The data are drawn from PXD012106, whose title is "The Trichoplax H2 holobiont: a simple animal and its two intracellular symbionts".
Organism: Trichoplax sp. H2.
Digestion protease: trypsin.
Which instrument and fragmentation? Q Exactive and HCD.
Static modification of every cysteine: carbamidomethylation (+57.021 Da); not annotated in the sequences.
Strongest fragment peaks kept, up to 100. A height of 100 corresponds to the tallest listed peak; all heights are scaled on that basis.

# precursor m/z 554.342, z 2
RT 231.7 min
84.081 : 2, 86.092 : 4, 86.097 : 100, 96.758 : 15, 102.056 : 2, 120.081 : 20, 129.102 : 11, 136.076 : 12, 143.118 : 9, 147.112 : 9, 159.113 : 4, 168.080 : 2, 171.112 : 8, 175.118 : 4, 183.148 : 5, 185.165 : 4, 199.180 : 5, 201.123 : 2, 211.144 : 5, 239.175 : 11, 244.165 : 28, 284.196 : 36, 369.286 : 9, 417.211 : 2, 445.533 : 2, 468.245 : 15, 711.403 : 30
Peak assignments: y1 = 147.112, y2 = 244.165, y7 = 711.403, b2 = 171.112, b3 = 284.196, y1-H2O = 129.102, a2 = 143.118, int IP-CO = 183.148, int IP = 211.144, int PIAAD = 468.245, imm(K-NH3) = 84.081, imm(L/I) = 86.097
What it could be:
1. LGLIPIAADPK | very strong, 99%
Elemental formula: C52H90N12O14
Calculated mass: 1106.6699 Da
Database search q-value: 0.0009
Measured neutral mass: 1106.669 Da
Residues whose order the peaks leave open: L1-G2, P5-D9